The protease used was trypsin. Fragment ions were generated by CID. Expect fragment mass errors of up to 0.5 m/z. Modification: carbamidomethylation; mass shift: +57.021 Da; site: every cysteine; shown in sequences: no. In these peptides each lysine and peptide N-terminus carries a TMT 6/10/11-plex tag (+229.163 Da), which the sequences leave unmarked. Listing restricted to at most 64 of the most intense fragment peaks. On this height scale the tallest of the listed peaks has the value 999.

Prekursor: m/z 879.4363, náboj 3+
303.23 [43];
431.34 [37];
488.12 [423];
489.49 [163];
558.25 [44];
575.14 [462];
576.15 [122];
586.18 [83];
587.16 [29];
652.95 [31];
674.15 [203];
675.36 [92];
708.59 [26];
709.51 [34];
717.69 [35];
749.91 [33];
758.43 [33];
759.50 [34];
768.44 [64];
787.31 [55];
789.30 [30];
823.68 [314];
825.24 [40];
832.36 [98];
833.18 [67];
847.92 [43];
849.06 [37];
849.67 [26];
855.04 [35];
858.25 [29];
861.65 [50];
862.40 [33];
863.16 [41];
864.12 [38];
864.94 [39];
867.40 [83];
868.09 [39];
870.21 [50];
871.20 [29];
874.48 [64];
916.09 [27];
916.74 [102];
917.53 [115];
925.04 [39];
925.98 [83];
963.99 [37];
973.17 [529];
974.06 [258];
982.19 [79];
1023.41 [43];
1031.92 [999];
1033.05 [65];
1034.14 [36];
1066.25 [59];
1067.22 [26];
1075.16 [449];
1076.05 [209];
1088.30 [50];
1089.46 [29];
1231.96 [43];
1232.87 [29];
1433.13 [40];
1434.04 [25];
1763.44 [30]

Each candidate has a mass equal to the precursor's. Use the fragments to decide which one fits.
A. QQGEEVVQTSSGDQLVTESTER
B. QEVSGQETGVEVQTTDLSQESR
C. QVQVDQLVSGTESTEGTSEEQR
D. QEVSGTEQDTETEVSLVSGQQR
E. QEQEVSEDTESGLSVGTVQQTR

The answer is D. For the b and y ions, the match counts are 1 for A, 7 for B, 2 for C, 14 for D and 5 for E.

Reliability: 0.99
Interpreted peaks: 488.12 y_4, 558.25 a_3, 575.14 y_5, 576.15 y_5 iso1, 586.18 b_3, 587.16 b_3 iso1, 674.15 y_6, 787.31 y_7, 823.68 b_13-H2O²⁺, 832.36 b_13²⁺, 874.48 y_8, 916.74 b_15-H2O²⁺ or b_15-NH3²⁺, 1031.92 b_17²⁺, 1075.16 b_18²⁺ or y_20²⁺, 1088.30 b_8, 1089.46 b_8 iso1